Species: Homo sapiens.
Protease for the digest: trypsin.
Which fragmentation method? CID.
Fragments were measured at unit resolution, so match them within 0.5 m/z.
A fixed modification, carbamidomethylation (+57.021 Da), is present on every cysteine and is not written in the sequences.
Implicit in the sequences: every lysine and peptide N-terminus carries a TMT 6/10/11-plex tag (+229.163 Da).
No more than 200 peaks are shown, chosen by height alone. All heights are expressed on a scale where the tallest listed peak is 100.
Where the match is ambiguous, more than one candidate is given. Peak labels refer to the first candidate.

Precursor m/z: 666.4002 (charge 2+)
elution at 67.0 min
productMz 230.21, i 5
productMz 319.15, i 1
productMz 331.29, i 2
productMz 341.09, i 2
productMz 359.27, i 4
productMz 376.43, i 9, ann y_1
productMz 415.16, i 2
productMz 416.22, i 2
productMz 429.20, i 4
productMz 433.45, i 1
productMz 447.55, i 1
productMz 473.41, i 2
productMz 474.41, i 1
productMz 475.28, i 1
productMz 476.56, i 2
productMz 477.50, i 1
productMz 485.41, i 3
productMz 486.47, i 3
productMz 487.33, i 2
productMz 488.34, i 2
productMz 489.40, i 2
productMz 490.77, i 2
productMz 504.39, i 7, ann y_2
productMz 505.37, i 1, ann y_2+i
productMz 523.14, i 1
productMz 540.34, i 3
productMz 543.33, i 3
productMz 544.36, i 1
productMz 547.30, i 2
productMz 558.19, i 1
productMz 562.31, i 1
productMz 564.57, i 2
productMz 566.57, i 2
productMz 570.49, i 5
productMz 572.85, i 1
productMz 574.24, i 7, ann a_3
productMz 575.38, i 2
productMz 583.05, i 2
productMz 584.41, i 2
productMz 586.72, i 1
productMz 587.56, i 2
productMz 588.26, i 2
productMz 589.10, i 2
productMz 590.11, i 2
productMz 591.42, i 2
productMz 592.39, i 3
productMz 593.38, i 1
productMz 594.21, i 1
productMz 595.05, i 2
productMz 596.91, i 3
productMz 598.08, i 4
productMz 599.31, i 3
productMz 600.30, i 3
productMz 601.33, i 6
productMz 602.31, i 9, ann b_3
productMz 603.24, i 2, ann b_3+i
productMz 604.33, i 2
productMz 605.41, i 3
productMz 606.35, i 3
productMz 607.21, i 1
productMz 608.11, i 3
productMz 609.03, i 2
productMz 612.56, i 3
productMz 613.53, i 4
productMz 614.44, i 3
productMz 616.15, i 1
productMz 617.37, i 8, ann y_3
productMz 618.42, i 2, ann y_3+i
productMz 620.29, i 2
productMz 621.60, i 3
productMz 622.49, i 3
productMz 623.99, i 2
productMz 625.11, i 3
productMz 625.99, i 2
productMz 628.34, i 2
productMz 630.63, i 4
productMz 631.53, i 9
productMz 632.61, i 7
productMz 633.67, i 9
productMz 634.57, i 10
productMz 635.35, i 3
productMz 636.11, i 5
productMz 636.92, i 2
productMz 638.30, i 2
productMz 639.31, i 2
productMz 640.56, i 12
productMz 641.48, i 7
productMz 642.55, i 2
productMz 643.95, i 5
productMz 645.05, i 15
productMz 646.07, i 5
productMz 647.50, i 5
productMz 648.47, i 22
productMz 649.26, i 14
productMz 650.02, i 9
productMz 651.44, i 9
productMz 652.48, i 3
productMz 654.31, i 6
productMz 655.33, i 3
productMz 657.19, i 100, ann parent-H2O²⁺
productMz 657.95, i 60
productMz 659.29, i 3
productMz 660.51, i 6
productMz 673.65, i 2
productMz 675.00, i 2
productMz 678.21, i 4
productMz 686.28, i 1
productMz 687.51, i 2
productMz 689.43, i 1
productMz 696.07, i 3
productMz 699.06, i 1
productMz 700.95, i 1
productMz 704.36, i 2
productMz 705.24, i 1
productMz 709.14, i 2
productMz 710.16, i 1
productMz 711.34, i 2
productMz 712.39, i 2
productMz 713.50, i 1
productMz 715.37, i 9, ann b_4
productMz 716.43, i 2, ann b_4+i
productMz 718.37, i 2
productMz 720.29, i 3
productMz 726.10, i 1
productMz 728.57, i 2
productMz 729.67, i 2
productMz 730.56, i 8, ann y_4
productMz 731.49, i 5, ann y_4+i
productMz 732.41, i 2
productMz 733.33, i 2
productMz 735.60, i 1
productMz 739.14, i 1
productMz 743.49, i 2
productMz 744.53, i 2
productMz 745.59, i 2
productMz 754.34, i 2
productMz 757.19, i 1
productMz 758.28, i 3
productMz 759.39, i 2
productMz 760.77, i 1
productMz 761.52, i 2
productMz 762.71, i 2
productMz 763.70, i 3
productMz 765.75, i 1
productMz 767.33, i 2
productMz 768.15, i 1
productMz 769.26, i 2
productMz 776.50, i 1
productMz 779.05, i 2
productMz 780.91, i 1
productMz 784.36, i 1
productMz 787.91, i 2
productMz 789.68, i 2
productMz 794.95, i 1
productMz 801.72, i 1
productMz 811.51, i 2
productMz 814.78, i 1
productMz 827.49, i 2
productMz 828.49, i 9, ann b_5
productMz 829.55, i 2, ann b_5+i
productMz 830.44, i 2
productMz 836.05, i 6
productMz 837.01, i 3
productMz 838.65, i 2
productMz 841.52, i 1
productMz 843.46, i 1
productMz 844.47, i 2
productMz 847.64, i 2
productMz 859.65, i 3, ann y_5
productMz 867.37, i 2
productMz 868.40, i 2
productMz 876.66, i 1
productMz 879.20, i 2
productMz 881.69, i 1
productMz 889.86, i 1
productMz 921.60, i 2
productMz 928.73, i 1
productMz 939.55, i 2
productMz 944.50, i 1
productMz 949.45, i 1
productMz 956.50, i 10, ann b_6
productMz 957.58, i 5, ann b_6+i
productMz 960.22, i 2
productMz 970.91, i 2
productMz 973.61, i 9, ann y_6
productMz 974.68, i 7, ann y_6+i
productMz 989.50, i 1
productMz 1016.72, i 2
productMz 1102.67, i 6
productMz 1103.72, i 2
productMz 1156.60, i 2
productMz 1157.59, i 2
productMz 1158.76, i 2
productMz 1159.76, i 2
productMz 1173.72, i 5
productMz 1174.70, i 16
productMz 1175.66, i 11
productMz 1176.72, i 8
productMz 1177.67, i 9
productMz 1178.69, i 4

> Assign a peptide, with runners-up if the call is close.
ENELLQK, 90%; or ELENLQK, 5%
More than one peptide fits the precursor and some of the fragments.

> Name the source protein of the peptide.
Girdin (CCDC88A, Q3V6T2), residues 640 to 646.

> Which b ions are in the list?
b3, b4, b5 and b6.

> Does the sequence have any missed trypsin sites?
None present.